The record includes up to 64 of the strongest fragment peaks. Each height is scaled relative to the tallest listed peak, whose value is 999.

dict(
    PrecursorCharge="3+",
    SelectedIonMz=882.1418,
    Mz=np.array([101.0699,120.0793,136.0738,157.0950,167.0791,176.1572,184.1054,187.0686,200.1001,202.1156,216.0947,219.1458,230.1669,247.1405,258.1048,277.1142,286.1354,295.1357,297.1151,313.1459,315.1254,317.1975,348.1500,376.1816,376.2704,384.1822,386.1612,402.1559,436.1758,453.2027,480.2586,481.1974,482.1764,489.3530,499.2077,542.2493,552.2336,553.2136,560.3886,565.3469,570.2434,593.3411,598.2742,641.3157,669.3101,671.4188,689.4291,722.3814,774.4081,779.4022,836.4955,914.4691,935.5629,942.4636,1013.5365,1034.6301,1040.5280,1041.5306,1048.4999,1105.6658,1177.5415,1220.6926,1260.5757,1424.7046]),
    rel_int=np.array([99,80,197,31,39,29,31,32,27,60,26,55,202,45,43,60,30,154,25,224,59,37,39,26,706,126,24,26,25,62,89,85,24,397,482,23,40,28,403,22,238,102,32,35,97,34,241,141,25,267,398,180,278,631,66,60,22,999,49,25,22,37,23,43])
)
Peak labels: 376.2704 (y1 +K[TMT6plex]), 489.3530 (y2 +L), 560.3886 (y3 +A), 689.4291 (y4 +E), 836.4955 (y5 +F), 935.5629 (y6 +V), 1034.6301 (y7 +V), 1105.6658 (y8 +A), 1220.6926 (y9 +D), 317.1975 (b1 +[TMT6plex]-S), 480.2586 (b2 +Y), 593.3411 (b3 +I), 722.3814 (b4 +E), 779.4022 (b5 +G), 942.4636 (b6 +Y), 1041.5306 (b7 +V), 1424.7046 (b11), 671.4188 (y4-H2O), 565.3469 (a3), 914.4691 (a6), 1013.5365 (a7), 187.0686 (internal EG), 200.1001 (internal QA), 216.0947 (internal SQ), 219.1458 (internal VF-CO), 247.1405 (internal VF), 258.1048 (internal ADA), 277.1142 (internal FE), 286.1354 (internal DAV), 295.1357 (internal PSQ-H2O), 313.1459 (internal PSQ), 315.1254 (internal QAD), 348.1500 (internal FEA), 376.1816 (internal VFE), 384.1822 (internal PSQA), 386.1612 (internal QADA), 402.1559 (internal SQAD), 499.2077 (internal PSQAD), 570.2434 (internal PSQADA), 101.0699 (Imm-Q), 120.0793 (Imm-F), 136.0738 (Imm-Y), 230.1669 (tag ion)
Interpretation: [TMT6plex]-SYIEGYVPSQADAVVFEALK[TMT6plex], 0.90
PTMs: a TMT 6/10/11-plex tag on the N-terminus and a TMT 6/10/11-plex tag on K20; Intensity explained: 90%; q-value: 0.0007; Protein: Elongation factor 1 beta central acidic region eukaryote domain-containing protein (NEMVEDRAFT_v1g173281, A7SQR0); Residues: 23-42; Organism: Nematostella vectensis

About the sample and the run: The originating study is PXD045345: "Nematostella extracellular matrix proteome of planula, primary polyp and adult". Sample species: Nematostella vectensis. The sample: material: decellularized mesoglea (extracellular matrix). Enzyme: trypsin. Instrument: Q Exactive.